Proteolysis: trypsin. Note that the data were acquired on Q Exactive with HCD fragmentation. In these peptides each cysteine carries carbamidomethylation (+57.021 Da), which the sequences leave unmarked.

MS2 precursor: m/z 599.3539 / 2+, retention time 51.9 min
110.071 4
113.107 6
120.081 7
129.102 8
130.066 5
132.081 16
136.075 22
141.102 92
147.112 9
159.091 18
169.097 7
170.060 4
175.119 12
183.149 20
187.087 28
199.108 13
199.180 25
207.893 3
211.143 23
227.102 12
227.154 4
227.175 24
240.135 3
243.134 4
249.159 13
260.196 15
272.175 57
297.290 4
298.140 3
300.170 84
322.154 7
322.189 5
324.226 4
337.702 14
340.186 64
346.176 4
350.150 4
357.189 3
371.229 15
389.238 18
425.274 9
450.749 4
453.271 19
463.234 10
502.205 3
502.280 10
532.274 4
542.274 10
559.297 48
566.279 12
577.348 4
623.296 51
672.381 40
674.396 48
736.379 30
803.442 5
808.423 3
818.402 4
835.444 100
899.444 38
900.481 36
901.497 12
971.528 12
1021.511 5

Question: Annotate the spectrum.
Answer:
175.119	y1 +R
322.189	y2 +F
577.348	y5 +AAL
674.396	y6 +P
337.702	y6++
803.442	y7 +E
450.749	y8++ +P
971.528	y9 +A
227.175	b2 +LL
199.180	a2
120.081	immonium F

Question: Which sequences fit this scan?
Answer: LLAPEPAALFR
Estimated confidence: firm, 99%

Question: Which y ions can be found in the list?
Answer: y1, y2, y5, y6, y7, y8 and y9.